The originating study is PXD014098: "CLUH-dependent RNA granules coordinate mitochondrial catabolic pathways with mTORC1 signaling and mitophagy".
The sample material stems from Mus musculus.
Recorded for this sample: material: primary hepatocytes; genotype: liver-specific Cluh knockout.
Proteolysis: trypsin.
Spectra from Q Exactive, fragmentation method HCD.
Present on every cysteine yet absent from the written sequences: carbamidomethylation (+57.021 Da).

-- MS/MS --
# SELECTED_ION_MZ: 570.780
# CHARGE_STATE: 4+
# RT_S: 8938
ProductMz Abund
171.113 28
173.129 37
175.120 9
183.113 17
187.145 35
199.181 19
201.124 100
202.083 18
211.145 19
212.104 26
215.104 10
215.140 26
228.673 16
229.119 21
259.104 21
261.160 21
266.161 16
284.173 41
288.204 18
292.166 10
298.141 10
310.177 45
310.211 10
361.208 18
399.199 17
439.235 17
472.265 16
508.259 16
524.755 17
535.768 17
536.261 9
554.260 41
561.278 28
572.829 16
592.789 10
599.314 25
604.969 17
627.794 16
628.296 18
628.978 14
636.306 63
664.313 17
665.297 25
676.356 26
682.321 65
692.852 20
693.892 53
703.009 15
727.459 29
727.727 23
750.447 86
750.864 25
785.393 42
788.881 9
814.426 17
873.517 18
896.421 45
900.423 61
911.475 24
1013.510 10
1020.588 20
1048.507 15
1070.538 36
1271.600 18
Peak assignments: 284.173 (y2 +HK) | 399.199 (y3 +D) | 599.314 (y5 +SL) | 785.393 (y6 +W) | 900.423 (y7 +D) | 1013.510 (y8 +L) | 1070.538 (y9 +G) | 535.768 (y9^2+) | 592.789 (y10^2+ +N) | 1271.600 (y11 +S) | 636.306 (y11^2+) | 692.852 (y12^2+ +I) | 292.166 (b2 +KY) | 439.235 (b3 +F) | 554.260 (b4 +D) | 682.321 (b5 +Q) | 896.421 (b7 +VD) | 266.161 (y2-18) | 627.794 (y11-17^2+) | 664.313 (b5-18) | 665.297 (b5-17) | 259.104 (SNG internal) | 628.296 (y11-17^2+ iso1)
Peptide call: KYFDQVDISNGLDWSLDHK
Match confidence: 0.99
Not ruled out: none close
PTMs: none; Formula: C103H150N26O33; Theoretical neutral mass: 2279.0859 Da; Explained intensity: 39%; Cleavages seen: 14 of 18; From protein: Regucalcin (Rgn, Q64374); Residues: 145-163; Neutral mass: 2279.091 Da; Residues whose order the peaks leave open: K1-Y2, V6-D7, S15-L16, H18-K19